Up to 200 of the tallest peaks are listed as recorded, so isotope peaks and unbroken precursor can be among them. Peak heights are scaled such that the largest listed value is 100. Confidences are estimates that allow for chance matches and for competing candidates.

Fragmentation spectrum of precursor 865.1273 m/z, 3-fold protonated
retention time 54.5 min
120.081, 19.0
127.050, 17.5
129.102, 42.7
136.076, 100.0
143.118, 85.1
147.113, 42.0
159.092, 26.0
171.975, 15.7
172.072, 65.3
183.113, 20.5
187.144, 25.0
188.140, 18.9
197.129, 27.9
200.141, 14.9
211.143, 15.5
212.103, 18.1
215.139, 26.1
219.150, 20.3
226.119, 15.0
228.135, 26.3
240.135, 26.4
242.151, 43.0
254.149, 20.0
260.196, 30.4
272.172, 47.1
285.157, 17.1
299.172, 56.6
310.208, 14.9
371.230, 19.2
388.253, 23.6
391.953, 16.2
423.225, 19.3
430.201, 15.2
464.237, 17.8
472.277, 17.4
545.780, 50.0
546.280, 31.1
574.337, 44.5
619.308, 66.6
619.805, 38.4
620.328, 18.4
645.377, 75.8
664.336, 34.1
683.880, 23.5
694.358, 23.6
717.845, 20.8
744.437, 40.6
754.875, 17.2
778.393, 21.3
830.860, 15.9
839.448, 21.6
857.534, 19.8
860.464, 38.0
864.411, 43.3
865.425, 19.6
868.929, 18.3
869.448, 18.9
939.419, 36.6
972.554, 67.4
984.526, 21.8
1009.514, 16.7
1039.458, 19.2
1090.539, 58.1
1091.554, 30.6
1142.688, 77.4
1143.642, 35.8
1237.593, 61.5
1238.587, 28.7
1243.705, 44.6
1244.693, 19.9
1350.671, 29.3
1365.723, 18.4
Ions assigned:
  129.102 y1-H2O
  147.113 y1
  159.092 imm(W)
  187.144 int(IT-CO)
  197.129 int(PV)
  200.141 int(QV-CO)
  215.139 int(IT)
  228.135 int(QV)
  242.151 b2
  260.196 y2
  371.230 y3-NH3
  388.253 y3
  545.780 b9²⁺
  546.280 b9²⁺ 13C
  574.337 y4
  619.308 b10²⁺
  619.805 b10²⁺ 13C
  645.377 y5
  664.336 b5
  717.845 b12-NH3²⁺
  744.437 y6
  754.875 b13²⁺
  857.534 y7
  860.464 b7
  868.929 b15²⁺
  972.554 y8
  1090.539 b9
  1237.593 b10
  1238.587 b10 13C
  1243.705 y11
  1350.671 b11
Putative peptide: LQVEH(cam)PVTEM(ox)ITGLDLVAWQIK
Confidence in the match: less likely
Other contenders: (cam)-LQVEHPVTEM(ox)ITGLDLVAWQIK (less likely); LQVE(cam)HPVTEM(ox)ITGLDLVAWQIK (less likely)
Measured neutral mass: 2592.360 Da

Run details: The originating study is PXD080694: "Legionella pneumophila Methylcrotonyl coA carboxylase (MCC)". Species in the dataset: Legionella pneumophila subsp. pneumophila and Legionella pneumophila subsp. pneumophila str. Philadelphia 1. Recorded for this sample: strain: Philadelphia 1 (ATCC 33152); extract: StrepXT affinity purification, SDS-PAGE gel band. The digest was prepared with trypsin. Note that the instrument was Orbitrap Exploris 240.